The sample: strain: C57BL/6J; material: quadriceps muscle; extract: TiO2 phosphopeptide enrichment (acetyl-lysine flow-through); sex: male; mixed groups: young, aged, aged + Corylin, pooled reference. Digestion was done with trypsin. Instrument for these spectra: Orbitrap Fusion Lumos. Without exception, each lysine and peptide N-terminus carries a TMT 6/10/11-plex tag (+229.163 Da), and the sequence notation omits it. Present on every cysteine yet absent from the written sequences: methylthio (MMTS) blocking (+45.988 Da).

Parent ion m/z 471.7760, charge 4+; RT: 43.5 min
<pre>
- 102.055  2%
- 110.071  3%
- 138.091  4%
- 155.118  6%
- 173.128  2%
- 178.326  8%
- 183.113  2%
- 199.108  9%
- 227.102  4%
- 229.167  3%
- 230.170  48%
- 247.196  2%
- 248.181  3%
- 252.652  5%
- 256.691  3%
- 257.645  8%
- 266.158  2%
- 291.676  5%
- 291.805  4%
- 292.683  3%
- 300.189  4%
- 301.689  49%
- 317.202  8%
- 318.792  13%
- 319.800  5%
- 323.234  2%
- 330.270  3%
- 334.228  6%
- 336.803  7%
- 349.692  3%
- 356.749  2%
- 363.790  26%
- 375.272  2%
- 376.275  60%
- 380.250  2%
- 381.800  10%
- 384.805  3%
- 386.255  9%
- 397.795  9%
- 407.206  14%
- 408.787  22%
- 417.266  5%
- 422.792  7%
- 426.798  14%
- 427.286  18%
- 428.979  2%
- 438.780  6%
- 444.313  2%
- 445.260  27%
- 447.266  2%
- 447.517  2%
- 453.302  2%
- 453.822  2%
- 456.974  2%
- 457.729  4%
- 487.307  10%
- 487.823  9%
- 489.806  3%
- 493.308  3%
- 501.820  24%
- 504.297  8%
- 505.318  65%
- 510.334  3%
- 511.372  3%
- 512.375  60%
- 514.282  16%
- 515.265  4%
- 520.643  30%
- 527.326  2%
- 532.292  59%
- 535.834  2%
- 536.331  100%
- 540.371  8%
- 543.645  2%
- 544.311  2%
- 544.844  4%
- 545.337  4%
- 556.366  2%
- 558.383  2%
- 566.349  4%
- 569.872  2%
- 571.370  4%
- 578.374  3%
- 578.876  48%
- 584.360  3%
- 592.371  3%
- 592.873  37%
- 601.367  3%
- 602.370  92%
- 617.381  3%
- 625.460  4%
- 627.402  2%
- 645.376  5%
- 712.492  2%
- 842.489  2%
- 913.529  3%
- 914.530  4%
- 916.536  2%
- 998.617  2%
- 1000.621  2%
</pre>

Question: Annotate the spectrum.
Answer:
- y1, 376.275
- y2, 505.318
- y3, 602.370
- y3++, 301.689
- b1, 317.202
- b2, 445.260
- b3, 532.292
- b4, 645.376
- b5++, 501.820
- y2-H2O, 487.307
- y3-H2O, 584.360
- y3-H2O++, 292.683
- y6-H3PO4++, 571.370
- b3-H2O, 514.282
- b3-NH3, 515.265
- b5-NH3++, 493.308
- b6-H3PO4++, 536.331
- b7-H3PO4++, 592.873
- a2, 417.266
- a3, 504.297
- a4, 617.381
- int(PE-CO), 199.108
- int(PE), 227.102
- int(SLK-H2O), 540.371
- int(SLK), 558.383
- immonium E, 102.055
- whole tag, 230.170

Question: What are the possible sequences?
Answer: SQSLKS[+79.9663]IPEK
Probability: 0.99
Not ruled out: none close